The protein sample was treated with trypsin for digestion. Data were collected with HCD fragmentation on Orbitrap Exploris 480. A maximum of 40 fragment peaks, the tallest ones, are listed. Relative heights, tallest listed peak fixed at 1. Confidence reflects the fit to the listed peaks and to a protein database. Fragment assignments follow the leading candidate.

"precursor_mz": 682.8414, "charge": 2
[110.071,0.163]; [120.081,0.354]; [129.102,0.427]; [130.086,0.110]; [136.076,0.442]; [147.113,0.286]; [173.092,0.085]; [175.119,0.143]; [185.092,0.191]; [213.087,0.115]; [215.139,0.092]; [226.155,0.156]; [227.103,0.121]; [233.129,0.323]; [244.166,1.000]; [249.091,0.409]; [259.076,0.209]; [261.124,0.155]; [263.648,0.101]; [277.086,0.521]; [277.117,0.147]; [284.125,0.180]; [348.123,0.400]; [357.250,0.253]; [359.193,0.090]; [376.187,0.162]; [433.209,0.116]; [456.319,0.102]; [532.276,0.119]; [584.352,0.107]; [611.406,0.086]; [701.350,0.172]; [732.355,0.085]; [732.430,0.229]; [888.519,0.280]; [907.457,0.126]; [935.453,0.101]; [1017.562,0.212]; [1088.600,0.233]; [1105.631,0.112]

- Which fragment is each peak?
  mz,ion
147.113,y1 +K
244.166,y2 +P
357.250,y3 +L
456.319,y4 +V
732.430,y6 +FE
888.519,y8 +GV
1017.562,y9 +E
1088.600,y10 +A
277.086,b2 +M[Oxidation]E
348.123,b3 +A
129.102,y1-H2O
130.086,y1-NH3
226.155,y2-H2O
213.087,b2-CH4SO
259.076,b2-H2O
284.125,b3-CH4SO
249.091,a2
277.117,int FE
376.187,int VFE
433.209,int EGVF
120.081,imm F

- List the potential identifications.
  #1 M[Oxidation]EAEGVFEVLPK: high

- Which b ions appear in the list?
  b2 and b3.

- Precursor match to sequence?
  The calculated m/z comes out at 682.8420, for an error of -0.8 ppm.

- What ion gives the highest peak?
  The ion y2 gives the peak at m/z 244.166; it corresponds to the last 2 residues (PK), charge 1+.